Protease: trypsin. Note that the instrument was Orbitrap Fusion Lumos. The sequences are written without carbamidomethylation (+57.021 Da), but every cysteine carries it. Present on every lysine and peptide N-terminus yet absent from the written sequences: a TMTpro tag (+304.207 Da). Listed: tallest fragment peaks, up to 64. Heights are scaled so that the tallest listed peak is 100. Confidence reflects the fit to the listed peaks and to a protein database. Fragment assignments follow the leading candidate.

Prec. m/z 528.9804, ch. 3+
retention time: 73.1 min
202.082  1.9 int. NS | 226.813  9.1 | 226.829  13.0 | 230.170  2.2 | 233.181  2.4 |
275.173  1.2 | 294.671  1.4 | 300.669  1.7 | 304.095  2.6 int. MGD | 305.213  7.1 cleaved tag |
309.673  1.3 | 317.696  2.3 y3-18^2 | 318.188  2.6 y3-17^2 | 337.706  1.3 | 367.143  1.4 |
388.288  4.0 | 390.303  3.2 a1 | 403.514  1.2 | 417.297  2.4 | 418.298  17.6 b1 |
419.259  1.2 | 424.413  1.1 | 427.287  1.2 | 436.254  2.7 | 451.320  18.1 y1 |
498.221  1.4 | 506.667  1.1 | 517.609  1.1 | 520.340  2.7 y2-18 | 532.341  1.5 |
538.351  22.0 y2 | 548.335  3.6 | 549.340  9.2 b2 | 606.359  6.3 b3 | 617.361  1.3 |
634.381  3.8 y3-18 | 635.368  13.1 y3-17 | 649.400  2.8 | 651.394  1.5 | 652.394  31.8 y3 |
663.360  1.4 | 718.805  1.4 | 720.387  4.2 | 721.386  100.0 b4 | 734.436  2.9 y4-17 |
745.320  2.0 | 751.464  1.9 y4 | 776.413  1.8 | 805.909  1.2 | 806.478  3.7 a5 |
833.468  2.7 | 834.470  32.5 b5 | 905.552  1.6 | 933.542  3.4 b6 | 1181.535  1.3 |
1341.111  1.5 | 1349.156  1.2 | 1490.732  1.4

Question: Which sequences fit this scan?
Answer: LMGDLVNSK (confidence 99%)

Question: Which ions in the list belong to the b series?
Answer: b1, b2, b3, b4, b5 and b6.

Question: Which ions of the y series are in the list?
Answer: y1, y2, y3 and y4.

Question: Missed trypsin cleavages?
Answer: None were missed.